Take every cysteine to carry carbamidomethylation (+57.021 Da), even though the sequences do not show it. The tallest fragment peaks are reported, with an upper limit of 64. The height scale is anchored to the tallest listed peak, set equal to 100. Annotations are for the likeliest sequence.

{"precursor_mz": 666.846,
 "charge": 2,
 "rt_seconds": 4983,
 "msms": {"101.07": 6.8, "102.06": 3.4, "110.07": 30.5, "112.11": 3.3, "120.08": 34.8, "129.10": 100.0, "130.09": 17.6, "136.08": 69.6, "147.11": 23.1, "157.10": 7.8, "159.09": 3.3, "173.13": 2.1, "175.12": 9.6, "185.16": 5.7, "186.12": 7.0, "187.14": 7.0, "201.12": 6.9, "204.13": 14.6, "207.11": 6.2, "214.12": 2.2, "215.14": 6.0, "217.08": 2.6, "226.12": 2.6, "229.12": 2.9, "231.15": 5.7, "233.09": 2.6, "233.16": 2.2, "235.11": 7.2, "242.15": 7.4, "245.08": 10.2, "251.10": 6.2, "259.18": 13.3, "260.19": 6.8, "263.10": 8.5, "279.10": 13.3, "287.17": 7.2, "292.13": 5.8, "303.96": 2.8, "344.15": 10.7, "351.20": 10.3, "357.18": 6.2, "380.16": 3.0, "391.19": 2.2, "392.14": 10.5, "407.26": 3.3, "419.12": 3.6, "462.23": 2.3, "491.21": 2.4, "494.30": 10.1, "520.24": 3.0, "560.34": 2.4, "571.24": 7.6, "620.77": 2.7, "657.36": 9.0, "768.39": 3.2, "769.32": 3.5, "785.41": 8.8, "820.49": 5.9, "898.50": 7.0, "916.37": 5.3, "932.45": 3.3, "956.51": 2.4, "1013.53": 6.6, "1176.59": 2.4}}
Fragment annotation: 147.11: y1 | 260.19: y2 | 407.26: y3 | 494.30: y4 | 657.36: y5 | 785.41: y6 | 898.50: y7 | 1013.53: y8 | 1176.59: y9 | 157.10: b2 | 130.09: y1-NH3 | 768.39: y6-NH3 | 129.10: a2 | 201.12: int DI-CO | 207.11: int SF-CO | 229.12: int DI | 233.09: int YS-H2O | 235.11: int SF | 242.15: int IQ | 251.10: int YS | 279.10: int YD | 292.13: int QY | 357.18: int DIQ | 520.24: int YDIQ | 101.07: imm(Q) | 120.08: imm(F) | 136.08: imm(Y)
Peptide call: GVYDIQYSFIK, confident
Modifications: none; Chemical formula: C64H93N13O18; Matched intensity: 63%; Bonds covered: 9 of 10; Species: Felis catus; Measured neutral mass: 1331.677 Da

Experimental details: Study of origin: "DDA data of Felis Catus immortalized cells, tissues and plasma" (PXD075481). Sample: Felis catus. Experimental condition: material: brain tissue; health: healthy. Peptides were generated by digestion with trypsin. Acquisition: HCD on Q Exactive HF.